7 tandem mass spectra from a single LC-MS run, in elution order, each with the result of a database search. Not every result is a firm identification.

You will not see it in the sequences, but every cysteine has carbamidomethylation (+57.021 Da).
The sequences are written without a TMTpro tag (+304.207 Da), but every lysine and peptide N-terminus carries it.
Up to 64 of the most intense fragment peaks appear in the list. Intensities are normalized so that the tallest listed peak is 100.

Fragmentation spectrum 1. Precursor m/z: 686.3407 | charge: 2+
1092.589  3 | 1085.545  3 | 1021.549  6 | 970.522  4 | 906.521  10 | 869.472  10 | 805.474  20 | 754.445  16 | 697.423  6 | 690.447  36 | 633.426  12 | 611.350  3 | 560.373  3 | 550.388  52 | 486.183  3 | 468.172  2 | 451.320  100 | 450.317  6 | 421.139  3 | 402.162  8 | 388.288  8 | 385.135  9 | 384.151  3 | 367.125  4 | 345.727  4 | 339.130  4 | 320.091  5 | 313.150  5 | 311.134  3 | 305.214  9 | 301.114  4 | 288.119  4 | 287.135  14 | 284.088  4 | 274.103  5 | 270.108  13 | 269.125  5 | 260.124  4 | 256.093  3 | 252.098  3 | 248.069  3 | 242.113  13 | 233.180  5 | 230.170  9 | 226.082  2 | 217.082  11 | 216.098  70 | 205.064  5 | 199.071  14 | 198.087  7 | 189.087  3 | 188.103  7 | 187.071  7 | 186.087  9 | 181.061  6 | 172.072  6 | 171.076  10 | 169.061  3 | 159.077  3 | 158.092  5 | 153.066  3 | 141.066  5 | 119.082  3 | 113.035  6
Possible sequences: none found

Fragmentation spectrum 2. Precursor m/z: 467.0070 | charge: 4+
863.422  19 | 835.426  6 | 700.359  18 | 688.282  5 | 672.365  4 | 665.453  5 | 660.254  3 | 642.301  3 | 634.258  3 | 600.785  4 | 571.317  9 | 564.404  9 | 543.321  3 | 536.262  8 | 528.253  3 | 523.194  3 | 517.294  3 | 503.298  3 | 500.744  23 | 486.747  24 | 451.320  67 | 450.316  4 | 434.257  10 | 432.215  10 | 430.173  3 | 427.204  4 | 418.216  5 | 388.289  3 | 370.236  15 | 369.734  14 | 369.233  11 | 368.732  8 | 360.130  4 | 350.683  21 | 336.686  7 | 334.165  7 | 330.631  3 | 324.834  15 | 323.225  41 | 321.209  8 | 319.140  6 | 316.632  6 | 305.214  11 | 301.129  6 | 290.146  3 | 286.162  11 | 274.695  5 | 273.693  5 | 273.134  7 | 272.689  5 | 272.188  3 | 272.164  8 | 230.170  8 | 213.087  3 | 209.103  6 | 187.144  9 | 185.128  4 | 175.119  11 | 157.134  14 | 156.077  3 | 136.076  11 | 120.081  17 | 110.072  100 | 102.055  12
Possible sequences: unidentified

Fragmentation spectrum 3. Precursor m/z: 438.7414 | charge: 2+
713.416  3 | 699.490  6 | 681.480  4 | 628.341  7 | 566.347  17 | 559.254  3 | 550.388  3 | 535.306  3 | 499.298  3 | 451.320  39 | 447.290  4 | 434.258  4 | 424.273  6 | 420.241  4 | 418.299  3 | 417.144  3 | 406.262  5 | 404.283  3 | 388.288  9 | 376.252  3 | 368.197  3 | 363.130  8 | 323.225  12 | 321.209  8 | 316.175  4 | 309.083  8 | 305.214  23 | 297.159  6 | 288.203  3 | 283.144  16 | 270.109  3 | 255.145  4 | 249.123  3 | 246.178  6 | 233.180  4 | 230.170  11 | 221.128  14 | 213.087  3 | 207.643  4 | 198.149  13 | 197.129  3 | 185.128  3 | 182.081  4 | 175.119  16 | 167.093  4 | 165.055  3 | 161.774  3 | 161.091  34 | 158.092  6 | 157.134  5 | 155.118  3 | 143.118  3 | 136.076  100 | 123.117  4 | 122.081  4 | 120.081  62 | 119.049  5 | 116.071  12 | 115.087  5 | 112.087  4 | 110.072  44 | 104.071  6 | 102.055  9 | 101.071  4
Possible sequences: no reliable match

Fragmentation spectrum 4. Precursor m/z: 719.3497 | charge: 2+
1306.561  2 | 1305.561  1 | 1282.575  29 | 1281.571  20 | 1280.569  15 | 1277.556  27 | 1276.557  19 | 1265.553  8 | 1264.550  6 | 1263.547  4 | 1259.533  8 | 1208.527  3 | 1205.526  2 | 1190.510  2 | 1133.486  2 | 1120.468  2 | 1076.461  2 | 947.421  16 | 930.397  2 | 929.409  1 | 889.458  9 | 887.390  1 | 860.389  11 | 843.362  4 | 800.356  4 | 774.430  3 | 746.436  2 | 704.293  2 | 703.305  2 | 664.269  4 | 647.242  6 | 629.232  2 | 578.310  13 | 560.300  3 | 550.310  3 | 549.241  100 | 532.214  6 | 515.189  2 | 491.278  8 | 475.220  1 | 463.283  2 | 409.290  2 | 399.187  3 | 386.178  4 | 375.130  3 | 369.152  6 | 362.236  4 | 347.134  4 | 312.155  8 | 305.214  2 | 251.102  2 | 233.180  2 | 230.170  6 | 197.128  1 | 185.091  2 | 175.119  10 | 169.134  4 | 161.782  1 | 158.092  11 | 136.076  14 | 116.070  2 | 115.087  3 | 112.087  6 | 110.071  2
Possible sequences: unknown

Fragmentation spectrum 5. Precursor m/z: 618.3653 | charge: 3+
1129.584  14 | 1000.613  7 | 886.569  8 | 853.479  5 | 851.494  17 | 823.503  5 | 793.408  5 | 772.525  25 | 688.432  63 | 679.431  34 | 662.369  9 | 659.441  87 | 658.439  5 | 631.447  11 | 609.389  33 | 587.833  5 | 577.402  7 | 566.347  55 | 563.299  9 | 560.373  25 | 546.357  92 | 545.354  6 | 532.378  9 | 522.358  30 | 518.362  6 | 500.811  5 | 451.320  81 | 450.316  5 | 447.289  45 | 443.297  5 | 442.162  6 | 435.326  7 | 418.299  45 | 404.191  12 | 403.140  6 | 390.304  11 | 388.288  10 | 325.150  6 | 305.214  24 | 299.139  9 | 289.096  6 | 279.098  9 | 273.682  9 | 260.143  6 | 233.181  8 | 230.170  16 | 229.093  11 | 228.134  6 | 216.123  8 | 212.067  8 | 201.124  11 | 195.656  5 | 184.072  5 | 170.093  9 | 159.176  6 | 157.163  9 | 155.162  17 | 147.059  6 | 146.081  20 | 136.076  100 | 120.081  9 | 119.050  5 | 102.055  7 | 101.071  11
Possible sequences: no peptide assigned

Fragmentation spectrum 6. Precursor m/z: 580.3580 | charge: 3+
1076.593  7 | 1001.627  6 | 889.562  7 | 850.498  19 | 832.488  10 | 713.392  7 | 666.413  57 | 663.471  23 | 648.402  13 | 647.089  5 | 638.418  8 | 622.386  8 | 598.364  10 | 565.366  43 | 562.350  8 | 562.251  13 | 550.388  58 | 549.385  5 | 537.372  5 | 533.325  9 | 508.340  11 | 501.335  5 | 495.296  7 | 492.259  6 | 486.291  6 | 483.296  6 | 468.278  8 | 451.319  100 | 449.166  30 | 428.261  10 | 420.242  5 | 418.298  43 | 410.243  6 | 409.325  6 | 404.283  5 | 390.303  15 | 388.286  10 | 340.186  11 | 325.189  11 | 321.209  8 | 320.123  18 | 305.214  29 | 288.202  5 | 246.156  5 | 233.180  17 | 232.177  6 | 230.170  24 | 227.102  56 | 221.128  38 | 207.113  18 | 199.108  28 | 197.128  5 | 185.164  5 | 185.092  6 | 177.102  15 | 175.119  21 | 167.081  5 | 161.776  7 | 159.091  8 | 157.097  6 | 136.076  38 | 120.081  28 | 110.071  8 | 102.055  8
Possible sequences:
  LFTPSPEIVK, probability 95%
Calculated monoisotopic mass: 1738.0526 Da
Backbone bonds with an ion: 7 of 9
Protein match: Polyribonucleotide nucleotidyltransferase 1, mitochondrial (PNPT1, Q8TCS8)
Position in protein: 276-285
Fragment matches:
| m/z | ion |
|---|---|
| 451.319 | y1 |
| 550.388 | y2 |
| 666.413 | b3 |
| 227.102 | int(PE) |
| 418.298 | b1 |
| 565.366 | b2 |
| 305.214 | intact tag |
| 199.108 | int(TP) |
| 120.081 | immonium F |
| 663.471 | y3 |
| 850.498 | b5 |
| 390.303 | a1 |
| 648.402 | b3-H2O |
| 340.186 | int(PEI) |
| 832.488 | b5-H2O |
| 638.418 | a3 |
| 102.055 | immonium E |
| 1076.593 | b7 |
| 889.562 | y5 |
| 185.092 | int(PS) |
| 157.097 | int(PS-CO) |
| 537.372 | a2 |
| 167.081 | int(PS-H2O) |

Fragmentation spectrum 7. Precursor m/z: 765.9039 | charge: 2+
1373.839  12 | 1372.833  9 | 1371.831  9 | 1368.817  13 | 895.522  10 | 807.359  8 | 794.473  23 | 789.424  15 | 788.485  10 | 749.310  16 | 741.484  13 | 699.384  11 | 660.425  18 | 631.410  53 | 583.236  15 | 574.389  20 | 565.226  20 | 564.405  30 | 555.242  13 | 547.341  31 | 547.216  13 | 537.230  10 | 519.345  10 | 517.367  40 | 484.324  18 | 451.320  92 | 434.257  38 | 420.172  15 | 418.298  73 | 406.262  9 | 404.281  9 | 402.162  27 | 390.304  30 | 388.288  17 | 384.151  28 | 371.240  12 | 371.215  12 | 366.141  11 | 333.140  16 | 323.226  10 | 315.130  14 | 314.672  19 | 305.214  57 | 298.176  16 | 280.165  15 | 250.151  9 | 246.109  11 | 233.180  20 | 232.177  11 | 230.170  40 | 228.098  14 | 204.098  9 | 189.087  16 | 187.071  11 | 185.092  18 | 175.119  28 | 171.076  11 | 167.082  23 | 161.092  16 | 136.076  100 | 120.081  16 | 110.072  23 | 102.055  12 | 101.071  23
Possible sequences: unidentified

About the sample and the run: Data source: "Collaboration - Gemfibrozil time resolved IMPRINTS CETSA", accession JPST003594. Origin (species): Homo sapiens. PC3 cells treated with gemfibrozil or DMSO, heat-challenged at several temperatures, soluble proteins digested, TMT16 labelled and pooled per temperature, fractionated offline, analysed on a Q Exactive. Sample details: strain: PC3; fraction: 17. Enzyme used for proteolysis: trypsin. Instrument: Q Exactive, HCD.